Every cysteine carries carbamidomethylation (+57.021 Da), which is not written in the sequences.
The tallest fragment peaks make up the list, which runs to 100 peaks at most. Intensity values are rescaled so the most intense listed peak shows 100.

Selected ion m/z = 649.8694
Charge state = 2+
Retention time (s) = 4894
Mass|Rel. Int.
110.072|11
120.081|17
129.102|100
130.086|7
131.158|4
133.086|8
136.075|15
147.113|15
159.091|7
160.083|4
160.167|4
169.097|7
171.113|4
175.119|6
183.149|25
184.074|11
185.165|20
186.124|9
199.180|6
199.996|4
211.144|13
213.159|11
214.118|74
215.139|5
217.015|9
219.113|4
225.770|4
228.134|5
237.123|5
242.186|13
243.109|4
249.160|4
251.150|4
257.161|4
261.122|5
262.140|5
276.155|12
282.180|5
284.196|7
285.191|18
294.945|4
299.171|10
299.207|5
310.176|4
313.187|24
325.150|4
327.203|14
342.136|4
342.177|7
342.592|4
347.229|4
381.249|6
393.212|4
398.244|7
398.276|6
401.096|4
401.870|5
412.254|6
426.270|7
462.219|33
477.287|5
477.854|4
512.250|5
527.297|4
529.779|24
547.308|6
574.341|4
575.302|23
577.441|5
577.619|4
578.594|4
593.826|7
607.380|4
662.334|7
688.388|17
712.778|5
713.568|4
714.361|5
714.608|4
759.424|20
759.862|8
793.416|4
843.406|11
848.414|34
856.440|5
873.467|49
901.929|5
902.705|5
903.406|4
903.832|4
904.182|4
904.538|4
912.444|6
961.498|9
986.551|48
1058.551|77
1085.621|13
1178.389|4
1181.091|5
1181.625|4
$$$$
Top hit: GGVVLNALIGEEK
P(correct): 99%
Elemental formula: C57H99N15O19; Error: +0.1 ppm; Intensity explained: 46%; Cleavages seen: 9 of 12; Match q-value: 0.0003; Order taken from the database: G1-V3, G10-E11
Identified fragments:
129.102,y1-H2O
214.118,b3
873.467,y8
986.551,y9
462.219,y4
313.187,b4
575.302,y5
759.424,y7
285.191,a4
688.388,y6
147.113,y1
327.203,internal VLN
1085.621,y10
276.155,y2
299.171,internal LNA
186.124,a3
284.196,internal LIG
130.086,y1-NH3
426.270,b5
412.254,internal LNAL
398.276,a5
856.440,y8-NH3

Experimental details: The origin of the sample is Phaffia rhodozyma. Experimental condition: strain: CBS 6938; material: cells; time: 12 h culture; extract: K-ε-GG ubiquitin remnant peptide enrichment. Enzymatic digestion was performed using trypsin. MS/MS on Q Exactive HF-X, fragmentation by HCD.